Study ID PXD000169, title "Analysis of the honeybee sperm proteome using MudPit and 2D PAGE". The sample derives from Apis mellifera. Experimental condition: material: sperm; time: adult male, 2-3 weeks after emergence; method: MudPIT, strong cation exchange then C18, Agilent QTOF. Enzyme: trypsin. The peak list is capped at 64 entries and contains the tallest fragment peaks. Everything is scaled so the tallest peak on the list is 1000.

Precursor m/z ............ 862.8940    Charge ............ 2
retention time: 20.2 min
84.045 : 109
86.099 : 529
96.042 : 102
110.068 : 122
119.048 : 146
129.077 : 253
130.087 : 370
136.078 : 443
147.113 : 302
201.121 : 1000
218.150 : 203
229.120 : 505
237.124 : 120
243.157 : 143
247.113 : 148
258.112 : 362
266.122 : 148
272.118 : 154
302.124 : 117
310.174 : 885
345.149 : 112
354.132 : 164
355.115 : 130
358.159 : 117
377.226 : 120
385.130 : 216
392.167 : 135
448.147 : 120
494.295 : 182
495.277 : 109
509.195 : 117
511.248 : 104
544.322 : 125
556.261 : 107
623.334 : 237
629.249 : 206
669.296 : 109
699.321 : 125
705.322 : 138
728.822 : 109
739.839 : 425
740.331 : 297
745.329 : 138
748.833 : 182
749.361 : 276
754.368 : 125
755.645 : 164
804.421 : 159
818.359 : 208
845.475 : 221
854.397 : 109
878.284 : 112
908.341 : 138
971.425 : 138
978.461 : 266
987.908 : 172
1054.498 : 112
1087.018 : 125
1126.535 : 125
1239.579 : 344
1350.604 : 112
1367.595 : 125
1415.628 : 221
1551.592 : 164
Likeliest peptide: DIEQNFSHMEALYK
Confidence in the match: 99%
PTMs: none
Theoretical neutral mass: 1723.7876 Da
Error: -8.2 ppm
Share of listed intensity explained: 57%
Bond coverage: 9 of 13
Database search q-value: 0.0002
Species: Apis mellifera
Termini: one end was not made by the enzyme
Order taken from the database: D1-I2, N5-F6, S7-H8, A11-L12
Assignments: y1 +K 147.11, y2 +Y 310.17, y4 +AL 494.30, y5 +E 623.33, y6 +M 754.37, y8 +SH 978.46, y10 +NF 1239.58, y11 +Q 1367.60, y12²⁺ +E 748.83, b2 +DI 229.12, b3 +E 358.16, b8 971.43, b12 1415.63, y1-NH3 130.09, y11-NH3 1350.60, y12-H2O²⁺ 739.84, y12-NH3²⁺ 740.33, b12-H2O²⁺ 699.32, a2 201.12, p-NH3²⁺ 854.40, internal EQ 258.11, Imm-E-H2O 84.05, Imm-L/I 86.10, Imm-H 110.07, Imm-Y 136.08